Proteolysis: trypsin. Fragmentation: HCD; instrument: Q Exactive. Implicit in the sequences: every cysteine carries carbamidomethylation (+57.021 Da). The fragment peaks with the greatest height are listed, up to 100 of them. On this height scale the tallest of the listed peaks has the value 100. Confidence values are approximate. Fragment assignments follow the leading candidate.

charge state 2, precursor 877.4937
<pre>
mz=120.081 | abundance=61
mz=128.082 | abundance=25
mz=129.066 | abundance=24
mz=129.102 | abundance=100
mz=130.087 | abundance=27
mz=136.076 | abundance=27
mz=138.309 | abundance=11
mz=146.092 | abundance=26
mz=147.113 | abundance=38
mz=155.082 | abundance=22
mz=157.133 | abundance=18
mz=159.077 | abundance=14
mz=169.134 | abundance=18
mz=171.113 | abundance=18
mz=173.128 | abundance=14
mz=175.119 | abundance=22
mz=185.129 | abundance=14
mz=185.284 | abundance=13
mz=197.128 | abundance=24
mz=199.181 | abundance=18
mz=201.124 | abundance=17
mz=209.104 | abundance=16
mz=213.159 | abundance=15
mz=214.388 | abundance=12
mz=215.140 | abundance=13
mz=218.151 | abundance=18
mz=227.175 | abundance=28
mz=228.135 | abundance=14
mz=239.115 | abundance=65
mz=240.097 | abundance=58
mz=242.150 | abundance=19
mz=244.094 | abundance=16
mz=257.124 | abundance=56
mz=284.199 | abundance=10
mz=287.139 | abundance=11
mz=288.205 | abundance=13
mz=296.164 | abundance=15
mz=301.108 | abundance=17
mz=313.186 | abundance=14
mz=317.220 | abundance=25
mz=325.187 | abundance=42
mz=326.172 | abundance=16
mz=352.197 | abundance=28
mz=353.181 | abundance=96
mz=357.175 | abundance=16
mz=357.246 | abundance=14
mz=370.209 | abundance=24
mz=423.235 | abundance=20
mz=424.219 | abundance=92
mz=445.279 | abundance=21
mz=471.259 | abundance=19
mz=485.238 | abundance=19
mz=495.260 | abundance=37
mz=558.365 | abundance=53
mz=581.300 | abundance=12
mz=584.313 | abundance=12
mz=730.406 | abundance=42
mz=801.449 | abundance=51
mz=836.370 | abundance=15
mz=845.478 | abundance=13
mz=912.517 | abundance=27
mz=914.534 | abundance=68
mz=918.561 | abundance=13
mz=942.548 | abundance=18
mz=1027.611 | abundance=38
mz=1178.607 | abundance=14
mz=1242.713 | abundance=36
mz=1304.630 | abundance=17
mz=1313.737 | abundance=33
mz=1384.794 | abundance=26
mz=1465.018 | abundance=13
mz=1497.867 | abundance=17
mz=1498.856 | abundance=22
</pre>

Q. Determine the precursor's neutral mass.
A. The neutral mass is 1752.973 Da, from (m/z − 1.00728) × 2.

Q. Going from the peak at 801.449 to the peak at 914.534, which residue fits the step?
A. The distance between the peaks is 113.085, which fits the residue mass of leucine or isoleucine (L/I), 113.084.

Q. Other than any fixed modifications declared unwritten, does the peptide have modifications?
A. No, nothing to report.

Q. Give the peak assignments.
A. y1-H2O = 129.10, b3-NH3 = 353.18, b4-NH3 = 424.22, y10 = 914.53, b2-H2O = 239.12, b2-NH3 = 240.10, b2 = 257.12, y6 = 558.37, y9 = 801.45, y8 = 730.41, y1 = 147.11, y11 = 1027.61, b5-NH3 = 495.26, y13 = 1242.71, y14 = 1313.74, int II = 227.18, b3-H2O = 352.20, y1-NH3 = 130.09, y15 = 1384.79, y3 = 317.22, b3 = 370.21, int AG = 129.07, y5 = 445.28, b4-H2O = 423.24, int QI = 242.15, int LG = 171.11, y2 = 218.15, int IA-CO = 157.13, int II-CO = 199.18, y16 = 1497.87, y2-NH3 = 201.12, int AGD = 244.09, int IA = 185.13, int GAV = 228.14, b12-H2O = 1178.61, int AS = 159.08, int QIA = 313.19, b6-H2O = 581.30

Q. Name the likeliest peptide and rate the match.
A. QQIAASQIIAGDLGAVAK, very high, 99%